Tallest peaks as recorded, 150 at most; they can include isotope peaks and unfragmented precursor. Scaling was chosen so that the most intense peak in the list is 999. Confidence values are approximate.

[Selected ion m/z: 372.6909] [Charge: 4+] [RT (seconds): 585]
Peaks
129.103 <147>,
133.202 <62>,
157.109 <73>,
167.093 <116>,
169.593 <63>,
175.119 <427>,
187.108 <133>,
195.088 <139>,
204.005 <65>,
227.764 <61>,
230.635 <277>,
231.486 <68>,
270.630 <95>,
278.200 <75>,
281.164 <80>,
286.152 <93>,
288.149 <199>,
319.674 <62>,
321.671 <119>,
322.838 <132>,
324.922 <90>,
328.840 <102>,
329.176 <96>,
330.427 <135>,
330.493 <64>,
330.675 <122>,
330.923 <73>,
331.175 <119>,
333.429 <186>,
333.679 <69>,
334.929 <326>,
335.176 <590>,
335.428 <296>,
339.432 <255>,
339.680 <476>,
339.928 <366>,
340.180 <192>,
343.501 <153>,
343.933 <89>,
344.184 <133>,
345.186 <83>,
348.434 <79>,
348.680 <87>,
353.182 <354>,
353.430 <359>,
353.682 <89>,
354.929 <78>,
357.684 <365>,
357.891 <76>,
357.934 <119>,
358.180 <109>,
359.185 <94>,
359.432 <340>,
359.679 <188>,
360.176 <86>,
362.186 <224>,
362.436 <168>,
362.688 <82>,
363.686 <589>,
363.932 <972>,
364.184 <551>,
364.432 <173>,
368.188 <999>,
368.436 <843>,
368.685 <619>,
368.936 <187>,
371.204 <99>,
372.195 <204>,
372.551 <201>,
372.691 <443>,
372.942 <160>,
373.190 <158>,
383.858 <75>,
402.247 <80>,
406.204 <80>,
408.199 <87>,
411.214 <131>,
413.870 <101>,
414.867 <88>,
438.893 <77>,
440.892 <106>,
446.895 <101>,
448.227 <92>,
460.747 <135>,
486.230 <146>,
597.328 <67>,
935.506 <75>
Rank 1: DVRDRDRDRER [0.99]
Mods: none
Share of listed intensity explained: 34%
Cleavages seen: 6 of 10
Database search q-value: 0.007
Protein: Protein PRRC2C-like (LOC113493000, A0A7E5VE28)
Taxon: Trichoplusia ni
Order taken from the database: V2-D4, D6-R7, R9-E10
Peaks accounted for: 157.109 is y1-H2O; 175.119 is y1; 187.108 is a2; 230.635 is y3²⁺; 286.152 is y2-H2O; 288.149 is y4²⁺; 321.671 is b5²⁺; 343.501 is b8³⁺; 343.933 is y10⁴⁺; 344.184 is y10⁴⁺ iso1; 357.684 is y5-NH3²⁺; 368.188 is parent-H2O⁴⁺; 368.436 is parent-NH3⁴⁺; 368.685 is parent-NH3⁴⁺ iso1; 368.936 is parent-NH3⁴⁺ iso2; 371.204 is VRD internal; 372.691 is parent⁴⁺; 372.942 is parent⁴⁺ iso1; 373.190 is parent⁴⁺ iso2; 448.227 is b7-H2O²⁺; 486.230 is b4

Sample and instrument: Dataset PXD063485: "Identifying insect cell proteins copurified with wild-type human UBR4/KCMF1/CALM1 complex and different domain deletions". The sample under study is from Trichoplusia ni. Recorded for this sample: strain: High Five cells; material: purified recombinant human UBR4/KCMF1/CALM1 complex with copurified insect proteins; extract: HisTrap affinity and size-exclusion purification. The proteins underwent Asp-N digestion. These are HCD spectra acquired on Orbitrap Exploris 480.